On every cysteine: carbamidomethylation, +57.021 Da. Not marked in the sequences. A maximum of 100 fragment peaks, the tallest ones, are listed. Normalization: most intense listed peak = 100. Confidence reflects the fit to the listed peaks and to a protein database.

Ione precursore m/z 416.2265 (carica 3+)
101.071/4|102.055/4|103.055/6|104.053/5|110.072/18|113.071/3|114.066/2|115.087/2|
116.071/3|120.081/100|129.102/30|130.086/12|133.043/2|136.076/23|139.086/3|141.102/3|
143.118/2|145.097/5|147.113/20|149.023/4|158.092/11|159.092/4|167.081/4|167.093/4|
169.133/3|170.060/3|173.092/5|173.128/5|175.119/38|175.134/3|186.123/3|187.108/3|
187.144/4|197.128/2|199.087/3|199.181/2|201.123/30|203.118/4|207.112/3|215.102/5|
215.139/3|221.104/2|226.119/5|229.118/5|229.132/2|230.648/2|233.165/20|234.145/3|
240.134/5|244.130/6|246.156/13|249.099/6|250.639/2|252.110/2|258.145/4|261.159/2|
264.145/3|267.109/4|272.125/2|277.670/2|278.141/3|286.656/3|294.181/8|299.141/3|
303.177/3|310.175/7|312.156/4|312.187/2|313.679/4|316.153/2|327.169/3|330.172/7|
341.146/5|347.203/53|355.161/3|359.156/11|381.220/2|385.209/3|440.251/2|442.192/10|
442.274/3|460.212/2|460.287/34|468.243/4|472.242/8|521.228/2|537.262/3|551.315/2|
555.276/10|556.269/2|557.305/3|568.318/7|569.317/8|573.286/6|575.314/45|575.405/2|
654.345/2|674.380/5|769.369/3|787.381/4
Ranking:
- DKDLTVDITAR [very strong, 99%]
Modified residues: none
Elemental formula: C52H91N15O20
Monoisotopic mass: 1245.6565 Da
Mass error: +1.0 ppm
Explained intensity: 35%
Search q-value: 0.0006
Neutral mass: 1245.658 Da
Fragment ions:
- 175.119: y1+
- 246.156: y2+
- 347.203: y3+
- 460.287: y4+
- 230.648: y4++
- 575.314: y5+
- 674.380: y6+
- 244.130: b2+
- 359.156: b3+
- 472.242: b4+
- 573.286: b5+
- 787.381: b7+
- 158.092: y1-NH3+
- 229.132: y2-NH3+
- 442.274: y4-H2O+
- 557.305: y5-H2O+
- 226.119: b2-H2O+
- 341.146: b3-H2O+
- 555.276: b5-H2O+
- 278.141: b5-H2O++
- 654.345: b6-H2O+
- 769.369: b7-H2O+

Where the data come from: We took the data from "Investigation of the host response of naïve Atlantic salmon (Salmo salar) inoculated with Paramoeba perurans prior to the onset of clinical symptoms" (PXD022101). Taxonomy: Salmo salar. Digested with trypsin. Tandem mass spectra were obtained on Q Exactive by means of HCD fragmentation.